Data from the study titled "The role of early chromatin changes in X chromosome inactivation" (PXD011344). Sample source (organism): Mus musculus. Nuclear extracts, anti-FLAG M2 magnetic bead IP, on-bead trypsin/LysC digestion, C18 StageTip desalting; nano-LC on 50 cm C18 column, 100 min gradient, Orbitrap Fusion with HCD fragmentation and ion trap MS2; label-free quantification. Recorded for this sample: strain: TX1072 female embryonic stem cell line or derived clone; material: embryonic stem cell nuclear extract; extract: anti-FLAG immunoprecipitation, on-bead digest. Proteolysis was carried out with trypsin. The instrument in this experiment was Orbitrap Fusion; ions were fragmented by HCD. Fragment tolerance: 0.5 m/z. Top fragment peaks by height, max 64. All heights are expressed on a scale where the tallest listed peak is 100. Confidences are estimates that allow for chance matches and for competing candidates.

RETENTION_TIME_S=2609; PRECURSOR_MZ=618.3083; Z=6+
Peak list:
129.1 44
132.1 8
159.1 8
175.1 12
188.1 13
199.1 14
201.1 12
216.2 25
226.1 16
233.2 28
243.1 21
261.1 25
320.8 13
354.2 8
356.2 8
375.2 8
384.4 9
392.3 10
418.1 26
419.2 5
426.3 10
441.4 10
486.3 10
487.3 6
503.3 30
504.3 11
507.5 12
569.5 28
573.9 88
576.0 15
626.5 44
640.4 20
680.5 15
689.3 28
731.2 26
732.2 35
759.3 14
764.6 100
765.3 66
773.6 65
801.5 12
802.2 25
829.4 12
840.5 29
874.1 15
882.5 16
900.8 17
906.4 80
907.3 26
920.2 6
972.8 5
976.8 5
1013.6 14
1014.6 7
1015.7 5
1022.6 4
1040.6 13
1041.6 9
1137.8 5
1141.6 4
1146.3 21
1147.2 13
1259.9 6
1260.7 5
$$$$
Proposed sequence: MENQLSASKPTGGLPETAREQLDTHMELHSQLR (prob. 99%)
Cleavages seen: 16 of 32 | Taxon: Mus musculus | Measured neutral mass: 3703.806 Da | Order taken from the database: M1-E2, Q4-K9, T17-D23, E27-L28, S30-L32
Interpreted peaks: y1 at 175.1 | b3++ at 188.1 | a2 at 233.2 | b2-H2O at 243.1 | b2 at 261.1 | y5++ at 320.8 | b3 at 375.2 | y4 at 503.3 | y4 13C at 504.3 | y8++ at 507.5 | y9++ at 576.0 | y10++ at 626.5 | y5 at 640.4 | y17+++ at 689.3 | y18+++ at 732.2 | y19+++ at 764.6 | y20+++ at 802.2 | y22+++ at 840.5 | y23+++ at 874.1 | y7 at 882.5 | y24+++ at 906.4 | y8 at 1013.6 | y8 13C at 1014.6 | b28+++ at 1022.6 | b20-H2O++ at 1040.6 | y19++ at 1146.3 | y22++ at 1259.9